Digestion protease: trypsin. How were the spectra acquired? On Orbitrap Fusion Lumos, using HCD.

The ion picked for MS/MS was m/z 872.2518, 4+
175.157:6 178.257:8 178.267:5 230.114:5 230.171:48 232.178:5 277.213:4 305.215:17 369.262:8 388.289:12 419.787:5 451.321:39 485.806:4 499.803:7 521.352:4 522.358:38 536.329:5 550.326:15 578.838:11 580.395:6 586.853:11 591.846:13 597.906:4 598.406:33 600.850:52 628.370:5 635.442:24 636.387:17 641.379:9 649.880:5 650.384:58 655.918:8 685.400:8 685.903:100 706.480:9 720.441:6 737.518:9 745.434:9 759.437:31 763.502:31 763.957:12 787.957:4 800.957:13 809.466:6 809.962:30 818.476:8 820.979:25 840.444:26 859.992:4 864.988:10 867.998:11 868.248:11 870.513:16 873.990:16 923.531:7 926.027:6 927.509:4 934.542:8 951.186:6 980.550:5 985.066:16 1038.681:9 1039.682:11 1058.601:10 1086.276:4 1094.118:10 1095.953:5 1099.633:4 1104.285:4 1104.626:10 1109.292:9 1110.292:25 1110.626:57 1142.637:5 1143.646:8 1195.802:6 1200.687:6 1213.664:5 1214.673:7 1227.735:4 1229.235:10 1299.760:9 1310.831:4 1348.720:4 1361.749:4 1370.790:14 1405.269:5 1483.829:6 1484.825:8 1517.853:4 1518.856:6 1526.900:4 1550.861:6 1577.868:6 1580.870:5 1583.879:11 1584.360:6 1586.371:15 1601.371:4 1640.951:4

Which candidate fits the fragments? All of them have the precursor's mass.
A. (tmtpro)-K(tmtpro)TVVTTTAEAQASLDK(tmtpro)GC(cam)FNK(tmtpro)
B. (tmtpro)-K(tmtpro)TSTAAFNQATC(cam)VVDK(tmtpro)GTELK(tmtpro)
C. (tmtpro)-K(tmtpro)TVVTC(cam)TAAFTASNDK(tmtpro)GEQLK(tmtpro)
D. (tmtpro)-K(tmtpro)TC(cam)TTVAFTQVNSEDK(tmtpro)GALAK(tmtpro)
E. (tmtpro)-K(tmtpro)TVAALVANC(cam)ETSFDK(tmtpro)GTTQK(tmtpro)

Option D, (tmtpro)-K(tmtpro)TC(cam)TTVAFTQVNSEDK(tmtpro)GALAK(tmtpro). The number of matched b and y ions is 4 for A, 4 for B, 6 for C, 38 for D and 4 for E.

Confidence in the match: 99%
Fragment ions:
- int(TQ), 230.114
- cleaved tag, 305.215
- b1++, 369.262
- b2++, 419.787
- y1+, 451.321
- b3++, 499.803
- y2+, 522.358
- b4++, 550.326
- b5-H2O++, 591.846
- y6++, 598.406
- b5++, 600.850
- y3+, 635.442
- b6-H2O++, 641.379
- b6++, 650.384
- y7++, 655.918
- b7++, 685.903
- y4+, 706.480
- y8++, 720.441
- b1+, 737.518
- b8++, 759.437
- y5+, 763.502
- y9++, 763.957
- b9-H2O++, 800.957
- b9++, 809.962
- y10++, 820.979
- b10-H2O++, 864.988
- prec-NH3++++, 867.998
- prec-NH3++++ 13C, 868.248
- y11++, 870.513
- b10++, 873.990
- b11++, 923.531
- y12-NH3++, 926.027
- b17+++, 927.509
- y12++, 934.542
- b18+++, 951.186
- b12++, 980.550
- y13++, 985.066
- y14++, 1058.601
- y15++, 1094.118
- y16++, 1143.646
- y6+, 1195.802
- b5+, 1200.687
- b6+, 1299.760
- y7+, 1310.831
- b7+, 1370.790
- y9+, 1526.900
- y10+, 1640.951